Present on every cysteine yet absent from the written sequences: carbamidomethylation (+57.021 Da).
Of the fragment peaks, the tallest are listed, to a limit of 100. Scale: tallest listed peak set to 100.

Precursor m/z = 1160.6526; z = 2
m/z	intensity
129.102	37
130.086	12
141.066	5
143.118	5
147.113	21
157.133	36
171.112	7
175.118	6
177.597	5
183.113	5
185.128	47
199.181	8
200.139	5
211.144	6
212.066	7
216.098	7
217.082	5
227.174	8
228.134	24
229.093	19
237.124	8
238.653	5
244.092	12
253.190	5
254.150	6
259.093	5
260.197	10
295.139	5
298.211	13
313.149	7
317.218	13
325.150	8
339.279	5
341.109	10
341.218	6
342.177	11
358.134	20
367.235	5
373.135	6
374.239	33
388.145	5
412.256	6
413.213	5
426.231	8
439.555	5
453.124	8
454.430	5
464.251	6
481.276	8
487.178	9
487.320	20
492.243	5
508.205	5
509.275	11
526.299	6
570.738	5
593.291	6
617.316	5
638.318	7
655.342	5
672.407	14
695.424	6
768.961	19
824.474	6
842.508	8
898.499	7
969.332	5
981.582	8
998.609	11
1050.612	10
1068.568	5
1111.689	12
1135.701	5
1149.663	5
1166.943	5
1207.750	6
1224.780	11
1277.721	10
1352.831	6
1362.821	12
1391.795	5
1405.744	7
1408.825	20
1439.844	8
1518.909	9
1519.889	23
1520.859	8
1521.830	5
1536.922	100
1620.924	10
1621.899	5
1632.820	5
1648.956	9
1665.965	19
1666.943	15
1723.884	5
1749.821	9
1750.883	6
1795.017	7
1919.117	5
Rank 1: ALLNNEEPSQLLRGLGQLGGLK
Est. probability: 0.99
Formula: C101H174N30O32 | Calculated monoisotopic mass: 2319.2910 Da | Mass error: -0.2 ppm | Matched intensity: 68% | Residues the ladder does not order: A1-L2, P8-S9, G14-L15, G16-Q17
Explained peaks: y1 147.113, y2 260.197, y3 317.218, y4 374.239, y5 487.320, y7 672.407, y9 842.508, y10 998.609, y11 1111.689, y12 1224.780, y13 1352.831, y15 1536.922, y15²⁺ 768.961, y16 1665.965, y17 1795.017, b2 185.128, b3 298.211, b4 412.256, b5 526.299, b6 655.342, y1-H2O 129.102, y1-NH3 130.086, y10-NH3 981.582, y12-NH3 1207.750, y15-H2O 1518.909, y15-NH3 1519.889, y16-H2O²⁺ 824.474, b5-NH3 509.275, b6-NH3 638.318, a2 157.133, internal GL-CO 143.118, internal GL 171.112, internal LL-CO 199.181, internal LN-CO 200.139, internal SQ 216.098, internal LL 227.174, internal LN 228.134, internal NN 229.093, internal NE 244.092, internal EE 259.093, internal PSQ-H2O 295.139, internal PSQ 313.149, internal LLN 341.218, internal LNN 342.177, internal NNE 358.134, internal NEE 373.135, internal PSQL 426.231, internal NNEE 487.178, internal PSQLLR 695.424

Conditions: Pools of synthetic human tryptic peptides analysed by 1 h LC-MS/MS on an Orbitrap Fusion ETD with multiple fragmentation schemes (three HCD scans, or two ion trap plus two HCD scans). The sample: run type: standard. Which fragmentation method? HCD. Material: synthetic peptides.